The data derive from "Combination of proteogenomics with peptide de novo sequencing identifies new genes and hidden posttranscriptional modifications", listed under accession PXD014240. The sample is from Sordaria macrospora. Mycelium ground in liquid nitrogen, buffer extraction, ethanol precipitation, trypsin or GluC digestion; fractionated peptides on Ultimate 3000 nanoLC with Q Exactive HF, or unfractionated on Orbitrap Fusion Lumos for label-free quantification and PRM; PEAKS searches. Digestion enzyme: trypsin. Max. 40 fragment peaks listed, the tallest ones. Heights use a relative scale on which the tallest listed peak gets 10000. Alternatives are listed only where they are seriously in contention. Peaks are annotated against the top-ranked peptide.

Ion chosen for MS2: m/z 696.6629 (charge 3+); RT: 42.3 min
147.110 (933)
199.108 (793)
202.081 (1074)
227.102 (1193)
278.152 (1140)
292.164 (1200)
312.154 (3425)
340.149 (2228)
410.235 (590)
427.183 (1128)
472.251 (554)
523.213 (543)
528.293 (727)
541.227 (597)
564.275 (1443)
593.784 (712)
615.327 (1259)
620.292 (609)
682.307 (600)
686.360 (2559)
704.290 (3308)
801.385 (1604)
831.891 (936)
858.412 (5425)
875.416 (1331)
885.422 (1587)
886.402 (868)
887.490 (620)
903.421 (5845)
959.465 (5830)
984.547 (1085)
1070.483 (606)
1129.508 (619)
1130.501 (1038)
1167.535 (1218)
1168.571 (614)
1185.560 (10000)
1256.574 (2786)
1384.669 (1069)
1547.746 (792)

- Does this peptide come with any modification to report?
  Yes, specifically cyclisation to pyroglutamate on the N-terminus.

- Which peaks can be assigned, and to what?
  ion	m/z
y1+ +K	147.110
y2+ +M	278.152
y4+ +HL	528.293
y5+ +S	615.327
y6+ +A	686.360
y7+ +D	801.385
y8+ +G	858.412
y9+ +T	959.465
y11+ +PE	1185.560
y12+ +A	1256.574
y13+ +K	1384.669
y14+ +Y	1547.746
b3+ +[-17.0265]-QDI	340.149
b4+ +S	427.183
b5+ +N	541.227
b6+ +Y	704.290
b8+ +KA	903.421
b10+ +PE	1129.508
y10-H2O+	1070.483
y11-H2O+	1167.535
y12-NH3++	620.292
b5-H2O+	523.213
b8-H2O+	885.422
b8-NH3+	886.402
a3+	312.154
int PE-CO	199.108
int SN	202.081
int PE	227.102
int YK	292.164

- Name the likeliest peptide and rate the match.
  [-17.0265]-QDISNYKAPETGDASHLMK
Assignment confidence: 99%
Could also be: n/a

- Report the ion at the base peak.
  The peak at m/z 1185.560 is assigned to y11+, which represents the last 11 residues (PETGDASHLMK), charge 1+.

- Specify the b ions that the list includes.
  b3, b4, b5, b6, b8 and b10.

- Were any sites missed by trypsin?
  1, on the C-terminal side of K7.

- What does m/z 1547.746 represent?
  m/z 1547.746 corresponds to y14+, i.e. the last 14 residues (YKAPETGDASHLMK), charge 1+.